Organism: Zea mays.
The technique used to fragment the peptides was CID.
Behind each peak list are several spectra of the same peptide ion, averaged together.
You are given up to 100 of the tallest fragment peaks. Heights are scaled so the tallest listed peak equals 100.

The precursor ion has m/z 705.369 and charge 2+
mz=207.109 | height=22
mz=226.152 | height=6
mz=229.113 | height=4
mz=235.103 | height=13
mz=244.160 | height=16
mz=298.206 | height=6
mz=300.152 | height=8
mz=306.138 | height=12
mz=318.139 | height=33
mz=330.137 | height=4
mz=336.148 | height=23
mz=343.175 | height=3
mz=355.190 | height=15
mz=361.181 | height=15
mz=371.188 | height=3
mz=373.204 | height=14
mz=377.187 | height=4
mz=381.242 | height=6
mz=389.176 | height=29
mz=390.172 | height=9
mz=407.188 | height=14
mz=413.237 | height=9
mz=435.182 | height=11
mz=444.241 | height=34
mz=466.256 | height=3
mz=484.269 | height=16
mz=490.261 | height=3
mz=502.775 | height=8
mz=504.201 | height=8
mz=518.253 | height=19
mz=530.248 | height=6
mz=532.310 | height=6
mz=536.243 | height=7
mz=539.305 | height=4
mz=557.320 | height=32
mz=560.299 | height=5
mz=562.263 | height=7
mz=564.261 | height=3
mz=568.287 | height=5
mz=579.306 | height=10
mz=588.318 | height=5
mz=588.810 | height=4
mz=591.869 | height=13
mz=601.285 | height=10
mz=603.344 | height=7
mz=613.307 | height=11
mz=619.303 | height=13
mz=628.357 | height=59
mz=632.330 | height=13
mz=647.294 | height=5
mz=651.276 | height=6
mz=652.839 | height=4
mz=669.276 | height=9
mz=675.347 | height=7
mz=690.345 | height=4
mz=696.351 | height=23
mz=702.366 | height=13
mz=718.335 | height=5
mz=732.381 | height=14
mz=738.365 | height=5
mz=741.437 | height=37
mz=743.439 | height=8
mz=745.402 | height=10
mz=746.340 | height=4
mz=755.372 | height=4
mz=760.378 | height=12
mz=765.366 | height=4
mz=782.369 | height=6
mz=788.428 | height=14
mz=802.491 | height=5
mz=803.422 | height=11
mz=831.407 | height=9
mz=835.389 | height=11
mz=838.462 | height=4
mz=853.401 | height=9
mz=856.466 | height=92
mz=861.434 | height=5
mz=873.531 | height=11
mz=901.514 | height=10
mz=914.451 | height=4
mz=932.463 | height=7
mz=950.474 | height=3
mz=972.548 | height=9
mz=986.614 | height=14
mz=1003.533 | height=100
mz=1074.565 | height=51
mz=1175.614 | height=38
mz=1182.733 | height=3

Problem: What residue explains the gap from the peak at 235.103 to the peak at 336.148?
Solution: Observed difference: 101.045. Matching residue: threonine (T). Residue mass: 101.048.

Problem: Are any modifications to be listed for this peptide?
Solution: No reportable modification.

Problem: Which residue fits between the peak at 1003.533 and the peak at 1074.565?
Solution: Between the peaks lies a gap of 71.032, matching alanine (A), for which the residue mass is 71.037.

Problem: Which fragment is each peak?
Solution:
- 244.160: y2
- 373.204: y3
- 444.241: y4
- 557.320: y5
- 628.357: y6
- 741.437: y7
- 856.466: y8
- 1003.533: y9
- 1074.565: y10
- 1175.614: y11
- 588.318: y11^2
- 235.103: b2
- 336.148: b3
- 407.188: b4
- 669.276: b6
- 782.369: b7
- 853.401: b8
- 226.152: y2-H2O
- 355.190: y3-H2O
- 539.305: y5-H2O
- 838.462: y8-H2O
- 579.306: y11-H2O^2
- 652.839: y12-H2O^2
- 318.139: b3-H2O
- 389.176: b4-H2O
- 536.243: b5-H2O
- 651.276: b6-H2O
- 835.389: b8-H2O
- 207.109: a2
- 696.351: precursor-H2O^2
- 229.113: DL internal
- 298.206: LAL internal
- 300.152: DLA internal
- 413.237: DLAL internal
- 435.182: TAFD internal
- 588.810: y11^2 M+1

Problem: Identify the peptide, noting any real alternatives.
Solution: SFTAFDLALAEPK
Reliability: very strong, 99%

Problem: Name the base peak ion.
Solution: At m/z 1003.533: y9, corresponding to the last 9 residues (FDLALAEPK), charge 1+.

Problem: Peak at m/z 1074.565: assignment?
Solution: m/z 1074.565, ion y10, the last 10 residues (AFDLALAEPK), charge 1+.

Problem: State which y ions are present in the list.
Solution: y2, y3, y4, y5, y6, y7, y8, y9, y10 and y11.

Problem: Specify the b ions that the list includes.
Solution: b2, b3, b4, b6, b7 and b8.